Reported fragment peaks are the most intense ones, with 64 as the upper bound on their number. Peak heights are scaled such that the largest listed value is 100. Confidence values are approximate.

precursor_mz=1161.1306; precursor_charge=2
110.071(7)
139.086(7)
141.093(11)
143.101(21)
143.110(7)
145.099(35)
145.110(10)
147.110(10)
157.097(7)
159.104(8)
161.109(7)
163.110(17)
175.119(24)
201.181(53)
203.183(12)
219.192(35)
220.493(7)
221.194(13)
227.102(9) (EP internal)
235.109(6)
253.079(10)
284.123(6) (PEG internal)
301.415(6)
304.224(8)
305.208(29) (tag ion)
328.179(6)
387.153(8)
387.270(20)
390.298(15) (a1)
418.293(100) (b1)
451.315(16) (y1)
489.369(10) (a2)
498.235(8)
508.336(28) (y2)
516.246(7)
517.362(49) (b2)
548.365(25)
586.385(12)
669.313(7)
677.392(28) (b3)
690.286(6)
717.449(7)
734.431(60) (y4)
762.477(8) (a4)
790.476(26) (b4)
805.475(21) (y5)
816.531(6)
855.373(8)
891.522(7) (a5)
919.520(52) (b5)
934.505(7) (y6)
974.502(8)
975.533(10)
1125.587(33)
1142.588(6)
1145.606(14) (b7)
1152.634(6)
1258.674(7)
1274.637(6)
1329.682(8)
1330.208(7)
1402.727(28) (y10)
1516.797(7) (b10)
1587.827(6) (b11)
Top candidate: (+304.21)-LVC(+57.02)LEPELEEAPEGK(+304.21), almost certain, 99%
Modifications: an iTRAQ 8-plex tag on the N-terminus, carbamidomethylation on C3 and an iTRAQ 8-plex tag on K15
Precursor error: +0.9 ppm
Share of listed intensity explained: 50%
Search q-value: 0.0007
Protein match: Chromodomain-helicase-DNA-binding protein Mi-2-like protein (C7M84_010750, A0A3R7MVU1)
Taxon: Penaeus vannamei
Precursor neutral mass: 2320.247 Da
Specificity: one end was not made by the enzyme
Residues whose order the peaks leave open: P6-E7, L8-E9, P12-E13

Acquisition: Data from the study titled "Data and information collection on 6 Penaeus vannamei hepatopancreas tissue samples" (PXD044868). Source organism: Penaeus vannamei. The sample was digested using trypsin. What were the spectra measured on? Q Exactive HF.